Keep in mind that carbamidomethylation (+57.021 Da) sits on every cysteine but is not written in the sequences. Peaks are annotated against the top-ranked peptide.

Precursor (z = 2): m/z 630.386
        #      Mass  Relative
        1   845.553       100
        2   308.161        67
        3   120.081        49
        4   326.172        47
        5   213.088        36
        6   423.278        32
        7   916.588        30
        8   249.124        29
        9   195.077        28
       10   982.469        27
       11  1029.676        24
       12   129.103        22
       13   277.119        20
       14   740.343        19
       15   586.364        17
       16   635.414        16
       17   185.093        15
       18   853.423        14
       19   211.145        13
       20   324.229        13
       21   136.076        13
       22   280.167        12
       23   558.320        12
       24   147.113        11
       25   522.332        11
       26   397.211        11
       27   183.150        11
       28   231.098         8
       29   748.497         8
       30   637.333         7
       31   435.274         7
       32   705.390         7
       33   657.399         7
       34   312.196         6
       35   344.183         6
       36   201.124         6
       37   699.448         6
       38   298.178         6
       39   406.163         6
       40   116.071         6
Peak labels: 116.071 = a1 | 129.103 = y1-18 | 136.076 = Y immonium | 147.113 = y1 | 183.150 = PI-28 internal | 201.124 = SL internal | 211.145 = PI internal | 213.088 = b2-18 | 231.098 = b2 | 324.229 = PII internal | 326.172 = b3-18 | 344.183 = b3 | 397.211 = b4-18 | 423.278 = y7^2 | 522.332 = y4 | 586.364 = PIIVY internal | 635.414 = y5 | 699.448 = PIIVYI internal | 748.497 = y6 | 845.553 = y7 | 916.588 = y8 | 1029.676 = y9
Likeliest peptide: [Acetyl]-TSLAPIIVYIK
Conf.: high
Chemical formula: C61H102N12O16; Matched intensity: 57%; Bond coverage: 7 of 10; Source protein: Voltage-dependent L-type calcium channel subunit beta-1 (CACNB1, Q02641); Protein positions: 335-345

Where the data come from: The sample material stems from Homo sapiens. Proteins were proteolysed with trypsin. Fragmentation mode: HCD.